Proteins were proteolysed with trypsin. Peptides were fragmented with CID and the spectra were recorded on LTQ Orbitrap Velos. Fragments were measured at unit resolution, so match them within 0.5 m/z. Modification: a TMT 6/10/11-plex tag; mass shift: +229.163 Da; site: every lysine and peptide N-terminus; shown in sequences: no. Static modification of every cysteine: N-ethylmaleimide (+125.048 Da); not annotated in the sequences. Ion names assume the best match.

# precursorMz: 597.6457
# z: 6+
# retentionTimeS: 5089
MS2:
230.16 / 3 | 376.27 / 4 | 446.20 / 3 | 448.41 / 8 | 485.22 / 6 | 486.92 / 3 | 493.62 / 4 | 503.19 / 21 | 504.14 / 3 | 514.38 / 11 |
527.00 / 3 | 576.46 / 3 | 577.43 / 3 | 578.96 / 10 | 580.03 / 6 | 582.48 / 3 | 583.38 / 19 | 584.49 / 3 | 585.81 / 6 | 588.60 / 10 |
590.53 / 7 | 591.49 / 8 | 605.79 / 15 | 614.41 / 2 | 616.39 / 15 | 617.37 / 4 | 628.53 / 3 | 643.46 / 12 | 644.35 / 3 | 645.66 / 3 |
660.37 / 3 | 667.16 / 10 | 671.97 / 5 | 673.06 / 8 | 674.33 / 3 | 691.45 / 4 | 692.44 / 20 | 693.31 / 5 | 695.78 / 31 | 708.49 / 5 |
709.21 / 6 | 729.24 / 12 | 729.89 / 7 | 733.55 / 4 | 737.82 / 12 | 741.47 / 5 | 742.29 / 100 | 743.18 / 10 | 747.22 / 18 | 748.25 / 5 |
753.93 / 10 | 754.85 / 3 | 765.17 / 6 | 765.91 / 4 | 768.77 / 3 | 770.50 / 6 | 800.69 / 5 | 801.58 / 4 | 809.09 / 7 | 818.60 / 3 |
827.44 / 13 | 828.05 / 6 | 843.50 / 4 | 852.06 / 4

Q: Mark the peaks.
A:
* 376.27 = y(1) +K
* 660.37 = y(3) +HF
* 514.38 = y(6)^2 +MHV
* 578.96 = y(7)^2 +E
* 692.44 = y(12)^3
* 503.19 = b(3) +EGS
* 616.39 = b(4) +I
* 591.49 = b(8)^2
* 753.93 = b(10)^2 +PC
* 827.44 = b(11)^2 +F
* 747.22 = b(14)^3 +LKD
* 643.46 = y(3)-NH3 or y(11)^3
* 504.14 = b(3)+i
* 617.37 = b(4)+i

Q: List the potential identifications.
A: EGSIWNHQPCFLKDWEMHVHFK (0.99)